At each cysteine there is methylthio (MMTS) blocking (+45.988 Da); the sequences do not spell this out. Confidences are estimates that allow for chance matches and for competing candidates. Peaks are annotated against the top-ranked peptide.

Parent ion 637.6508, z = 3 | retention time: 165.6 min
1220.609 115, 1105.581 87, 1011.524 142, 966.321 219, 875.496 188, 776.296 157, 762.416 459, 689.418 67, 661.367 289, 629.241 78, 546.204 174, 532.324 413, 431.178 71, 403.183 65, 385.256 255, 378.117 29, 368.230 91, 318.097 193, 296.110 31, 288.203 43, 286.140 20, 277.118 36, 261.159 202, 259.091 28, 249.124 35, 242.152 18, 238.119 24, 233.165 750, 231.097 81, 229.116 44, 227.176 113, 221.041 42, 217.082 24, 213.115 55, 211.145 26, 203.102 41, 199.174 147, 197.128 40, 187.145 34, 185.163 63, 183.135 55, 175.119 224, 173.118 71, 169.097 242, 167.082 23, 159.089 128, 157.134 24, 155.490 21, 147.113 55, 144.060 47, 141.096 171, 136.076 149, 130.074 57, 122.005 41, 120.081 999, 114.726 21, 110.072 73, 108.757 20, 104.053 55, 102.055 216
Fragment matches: 175.119 y1 +R, 288.203 y2 +L, 385.256 y3 +P, 532.324 y4 +F, 661.367 y5 +E, 762.416 y6 +T, 875.496 y7 +L, 1105.581 y9 +TE, 1220.609 y10 +D, 261.159 b2 +FI, 368.230 y3-NH3, 233.165 a2, 169.097 PA internal, 203.102 TE-CO internal, 211.145 IP internal, 217.082 DT internal, 221.041 AC internal, 231.097 TE internal, 249.124 EF-CO internal, 277.118 EF internal, 318.097 PAC internal, 378.117 CLD internal, 431.178 IPAC internal, 546.204 PACLD internal, 102.055 imm E, 120.081 imm F
Suggested sequence: FIPACLDTELTEFPLR
Est. probability: 0.99
Runners-up: -
PTMs: only the fixed ones
Theoretical neutral mass: 1909.9318 Da
Backbone bonds with an ion: 10 of 15
Precursor neutral mass: 1909.931 Da

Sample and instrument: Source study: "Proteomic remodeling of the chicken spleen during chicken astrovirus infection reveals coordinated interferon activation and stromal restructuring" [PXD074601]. Organism(s): Gallus gallus. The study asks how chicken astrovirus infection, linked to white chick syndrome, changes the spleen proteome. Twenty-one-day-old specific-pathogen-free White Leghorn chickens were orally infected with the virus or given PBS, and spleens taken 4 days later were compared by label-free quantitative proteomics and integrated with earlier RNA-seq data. Sample conditions: strain: specific-pathogen-free White Leghorn; material: spleen; time: 4 days post-infection. Digestion was done with trypsin. The instrument was Q Exactive.